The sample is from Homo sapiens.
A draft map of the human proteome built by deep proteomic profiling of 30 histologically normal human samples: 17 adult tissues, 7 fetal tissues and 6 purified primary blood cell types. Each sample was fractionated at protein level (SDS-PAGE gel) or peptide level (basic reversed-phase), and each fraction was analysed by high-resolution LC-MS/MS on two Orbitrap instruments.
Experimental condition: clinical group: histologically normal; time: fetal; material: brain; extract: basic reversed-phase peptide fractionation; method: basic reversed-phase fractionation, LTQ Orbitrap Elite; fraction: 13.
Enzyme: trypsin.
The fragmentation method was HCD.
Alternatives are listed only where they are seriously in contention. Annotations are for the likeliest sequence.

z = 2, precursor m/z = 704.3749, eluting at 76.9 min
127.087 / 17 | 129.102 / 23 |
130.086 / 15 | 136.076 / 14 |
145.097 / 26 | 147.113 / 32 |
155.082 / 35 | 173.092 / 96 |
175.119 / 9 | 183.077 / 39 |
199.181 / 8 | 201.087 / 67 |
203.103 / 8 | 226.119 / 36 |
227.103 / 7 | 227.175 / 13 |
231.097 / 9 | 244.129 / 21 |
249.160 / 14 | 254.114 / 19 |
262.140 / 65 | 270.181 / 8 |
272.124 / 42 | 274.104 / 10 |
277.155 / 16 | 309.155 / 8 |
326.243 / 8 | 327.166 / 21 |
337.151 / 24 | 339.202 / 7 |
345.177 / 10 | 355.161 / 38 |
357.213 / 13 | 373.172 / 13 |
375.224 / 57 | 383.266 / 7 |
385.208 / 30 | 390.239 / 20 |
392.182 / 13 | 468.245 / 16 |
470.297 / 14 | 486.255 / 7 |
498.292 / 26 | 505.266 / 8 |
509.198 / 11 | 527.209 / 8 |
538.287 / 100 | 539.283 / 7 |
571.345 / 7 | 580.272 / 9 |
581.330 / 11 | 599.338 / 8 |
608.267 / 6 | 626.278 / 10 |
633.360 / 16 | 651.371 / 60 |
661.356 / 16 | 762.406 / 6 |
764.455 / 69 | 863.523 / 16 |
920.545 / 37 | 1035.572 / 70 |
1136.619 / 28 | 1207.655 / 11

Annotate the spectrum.
ion	m/z
y1-H2O	129.102
y1-NH3	130.086
imm. Y	136.076
y1	147.113
a2	173.092
b2-H2O	183.077
int LL-CO	199.181
b2	201.087
int LL	227.175
a3	244.129
int LY-CO	249.160
b3-H2O	254.114
y2	262.140
int GVL	270.181
b3	272.124
int TN(+0.98)G	274.104
int LY	277.155
int VLL	326.243
a4	345.177
b4-H2O	355.161
y3-H2O	357.213
b4	373.172
y3	375.224
int GVLL	383.266
int N(+0.98)GVL	385.208
int LLY	390.239
int YLD	392.182
int LYLD	505.266
b6-H2O	527.209
y4	538.287
b7-H2O	626.278
y5-H2O	633.360
y5	651.371
y6	764.455
y7	863.523
y8	920.545
y9	1035.572
y10	1136.619
y11	1207.655

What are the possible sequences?
EAATN(+0.98)GVLLYLDK
Chance of being right: 99%

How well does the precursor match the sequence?
The error is +4.2 ppm relative to the theoretical m/z of 704.3719.

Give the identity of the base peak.
Ion y4 is the peak at m/z 538.287: the last 4 residues (YLDK), charge 1+.

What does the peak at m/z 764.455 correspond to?
It is y6 at m/z 764.455: the last 6 residues (LLYLDK), charge 1+.